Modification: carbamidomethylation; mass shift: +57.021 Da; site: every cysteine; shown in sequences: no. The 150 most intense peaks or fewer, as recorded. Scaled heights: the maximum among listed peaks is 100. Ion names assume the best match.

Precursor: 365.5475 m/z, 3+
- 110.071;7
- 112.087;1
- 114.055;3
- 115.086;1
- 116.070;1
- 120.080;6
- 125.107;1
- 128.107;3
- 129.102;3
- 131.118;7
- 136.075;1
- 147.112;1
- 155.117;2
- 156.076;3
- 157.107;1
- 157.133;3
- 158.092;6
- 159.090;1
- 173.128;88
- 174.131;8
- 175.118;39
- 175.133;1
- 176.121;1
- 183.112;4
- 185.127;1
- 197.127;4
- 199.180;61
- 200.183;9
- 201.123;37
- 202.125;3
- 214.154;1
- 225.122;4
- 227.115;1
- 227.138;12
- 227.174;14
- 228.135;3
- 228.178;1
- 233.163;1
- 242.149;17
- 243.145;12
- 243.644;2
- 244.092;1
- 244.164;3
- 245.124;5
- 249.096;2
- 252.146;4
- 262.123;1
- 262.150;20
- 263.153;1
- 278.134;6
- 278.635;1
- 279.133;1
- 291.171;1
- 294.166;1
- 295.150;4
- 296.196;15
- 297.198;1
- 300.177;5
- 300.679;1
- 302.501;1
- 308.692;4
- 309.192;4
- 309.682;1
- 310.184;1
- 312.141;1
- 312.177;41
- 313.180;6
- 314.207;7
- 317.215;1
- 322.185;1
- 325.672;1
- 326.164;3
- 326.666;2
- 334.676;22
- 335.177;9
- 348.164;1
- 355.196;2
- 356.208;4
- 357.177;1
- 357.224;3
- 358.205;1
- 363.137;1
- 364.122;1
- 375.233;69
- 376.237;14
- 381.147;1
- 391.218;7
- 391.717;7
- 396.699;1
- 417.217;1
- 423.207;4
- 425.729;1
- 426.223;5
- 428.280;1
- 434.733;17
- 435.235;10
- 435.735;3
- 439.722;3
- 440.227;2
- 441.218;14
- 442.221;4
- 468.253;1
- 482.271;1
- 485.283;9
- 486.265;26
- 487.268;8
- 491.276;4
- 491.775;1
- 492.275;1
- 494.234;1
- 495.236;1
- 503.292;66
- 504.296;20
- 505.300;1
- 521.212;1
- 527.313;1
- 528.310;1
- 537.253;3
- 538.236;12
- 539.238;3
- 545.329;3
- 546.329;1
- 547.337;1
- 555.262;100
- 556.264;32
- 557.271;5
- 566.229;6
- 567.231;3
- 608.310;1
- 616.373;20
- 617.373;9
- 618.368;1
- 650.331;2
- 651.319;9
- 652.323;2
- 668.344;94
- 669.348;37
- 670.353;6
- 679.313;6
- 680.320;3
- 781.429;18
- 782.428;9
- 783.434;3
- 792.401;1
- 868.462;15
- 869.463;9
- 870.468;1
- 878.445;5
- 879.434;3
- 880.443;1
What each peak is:
- 175.118: y1 +R
- 312.177: y2 +H
- 441.218: y3 +E
- 555.262: y4 +N
- 278.134: y4^2+
- 668.344: y5 +I
- 334.676: y5^2+
- 781.429: y6 +L
- 391.218: y6^2+
- 868.462: y7 +S
- 434.733: y7^2+
- 491.276: y8^2+ +L
- 227.174: b2 +IL
- 314.207: b3 +S
- 157.107: y1-H2O
- 158.092: y1-NH3
- 294.166: y2-H2O
- 295.150: y2-NH3
- 423.207: y3-H2O
- 537.253: y4-H2O
- 538.236: y4-NH3
- 650.331: y5-H2O
- 651.319: y5-NH3
- 325.672: y5-H2O^2+
- 326.164: y5-NH3^2+
- 425.729: y7-H2O^2+
- 426.223: y7-NH3^2+
- 482.271: y8-H2O^2+
- 296.196: b3-H2O
- 199.180: a2
- 173.128: int(LS-CO)
- 183.112: int(LS-H2O)
- 201.123: int(LS)
- 228.135: int(IN)
- 244.092: int(NE)
- 357.177: int(INE)
- 363.137: int(NEH-H2O)
- 381.147: int(NEH)
- 494.234: int(INEH)
- 110.071: imm H
- 112.087: imm R-NH3
- 174.131: int(LS-CO) M+1
- 175.133: int(LS-CO) M+2
- 176.121: y1 M+1
- 200.183: a2 M+1
- 202.125: int(LS) M+1
- 228.178: b2 M+1
- 278.635: y4^2+ M+1
- 297.198: b3-H2O M+1
- 313.180: y2 M+1
- 326.666: y5-NH3^2+ M+1
- 335.177: y5^2+ M+1
- 391.717: y6^2+ M+1
- 435.235: y7^2+ M+1
- 435.735: y7^2+ M+2
- 442.221: y3 M+1
- 491.775: y8^2+ M+1
- 492.275: y8^2+ M+2
- 539.238: y4-NH3 M+1
- 556.264: y4 M+1
- 557.271: y4 M+2
- 652.323: y5-NH3 M+1
- 669.348: y5 M+1
- 670.353: y5 M+2
- 782.428: y6 M+1
- 783.434: y6 M+2
- 869.463: y7 M+1
- 870.468: y7 M+2
Sequence: ILSLINEHR [99%]
Modifications: none
Monoisotopic mass: 1093.6244 Da
Precursor mass error: -3.4 ppm
Explained intensity: 65%
Cleavages seen: 8 of 8

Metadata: The sample analysed here came from Homo sapiens. Fragmentation was carried out by HCD.